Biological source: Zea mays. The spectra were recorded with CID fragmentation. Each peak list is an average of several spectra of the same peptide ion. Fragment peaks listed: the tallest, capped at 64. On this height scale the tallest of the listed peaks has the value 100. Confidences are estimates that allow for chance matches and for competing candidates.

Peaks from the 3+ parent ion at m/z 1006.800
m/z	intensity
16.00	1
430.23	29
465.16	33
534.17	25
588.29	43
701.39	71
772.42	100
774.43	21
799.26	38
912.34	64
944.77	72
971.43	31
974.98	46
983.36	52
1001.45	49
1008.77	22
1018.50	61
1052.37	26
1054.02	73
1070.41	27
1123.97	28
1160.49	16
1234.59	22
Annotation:
430.23: y4
465.16: b4
534.17: b5-H2O
588.29: y6
701.39: y7
772.42: y8
799.26: b7
912.34: b8
944.77: y28+++
974.98: y20++
983.36: b9
1018.50: y21++
1052.37: b10-H2O
1054.02: y22++
1070.41: b10
1123.97: b22++
Interpretation: ADYDSC(cam)SIASPVATHNSGNDAIALASPGTR (0.90)
Elemental formula: C124H196N38O48S
Bond coverage: 10 of 29
Residues whose order the peaks leave open: A1-D2, Y3-D4, S5-S7, P11-I22, A25-S26, P27-R30